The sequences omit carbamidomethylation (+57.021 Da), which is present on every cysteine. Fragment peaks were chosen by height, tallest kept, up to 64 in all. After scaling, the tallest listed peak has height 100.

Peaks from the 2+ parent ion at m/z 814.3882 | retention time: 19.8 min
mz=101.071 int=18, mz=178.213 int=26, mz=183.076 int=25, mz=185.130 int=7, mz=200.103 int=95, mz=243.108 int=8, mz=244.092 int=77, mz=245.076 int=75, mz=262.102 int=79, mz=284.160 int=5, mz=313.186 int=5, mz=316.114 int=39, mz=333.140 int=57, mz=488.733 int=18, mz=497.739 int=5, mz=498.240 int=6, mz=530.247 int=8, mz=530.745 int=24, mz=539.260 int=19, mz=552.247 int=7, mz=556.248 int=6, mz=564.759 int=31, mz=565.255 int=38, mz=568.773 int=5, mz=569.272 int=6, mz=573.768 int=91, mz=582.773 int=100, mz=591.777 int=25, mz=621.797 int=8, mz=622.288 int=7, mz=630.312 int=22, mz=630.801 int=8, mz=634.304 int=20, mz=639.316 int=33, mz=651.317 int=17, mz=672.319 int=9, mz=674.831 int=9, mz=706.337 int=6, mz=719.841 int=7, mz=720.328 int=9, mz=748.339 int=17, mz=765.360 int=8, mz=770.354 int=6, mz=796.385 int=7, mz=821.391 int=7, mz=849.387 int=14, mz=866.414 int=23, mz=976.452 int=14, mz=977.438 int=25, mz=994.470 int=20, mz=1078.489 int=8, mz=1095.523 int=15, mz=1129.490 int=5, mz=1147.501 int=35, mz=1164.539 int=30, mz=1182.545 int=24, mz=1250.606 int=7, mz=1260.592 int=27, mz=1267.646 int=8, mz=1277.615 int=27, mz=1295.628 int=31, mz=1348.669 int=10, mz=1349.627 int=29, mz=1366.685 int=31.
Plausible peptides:
1) QNTLGHNTQTSIAQD (99%)
Intensity explained: 70% | Precursor neutral mass: 1626.762 Da | Specificity: one end was not made by the enzyme | Stretches of unproven order: Q1-N2, T3-H6, Q14-D15
Peak identities:
b11-H2O²⁺: 582.773
int AQ: 200.103
y2: 262.102
y2-H2O: 244.092
y2-NH3: 245.076
y3: 333.140
y3-NH3: 316.114
b12-H2O²⁺: 639.316
b12: 1295.628
b13: 1366.685
b11-H2O: 1164.539
b13-NH3: 1349.627
b12-H2O: 1277.615
b11²⁺: 591.777
y9: 977.438
b11: 1182.545
b8: 866.414
b9: 994.470
y6: 634.304
b10-H2O²⁺: 539.260
b9-H2O²⁺: 488.733
a1: 101.071
b7-NH3: 748.339
b6: 651.317
b10: 1095.523
b9-H2O: 976.452
b8-NH3: 849.387
b13-H2O: 1348.669
b13-H2O²⁺: 674.831
b7: 765.360
a12: 1267.646
b10-NH3: 1078.489
b2: 243.108
int IA: 185.130
b9²⁺+i: 498.240
b9²⁺: 497.739
int IAQ: 313.186

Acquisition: Recorded for this sample: run type: standard; material: synthetic tryptic peptide pool. Mass spectrometer Orbitrap Fusion ETD, fragmentation HCD. Sample: chemically synthesised peptides.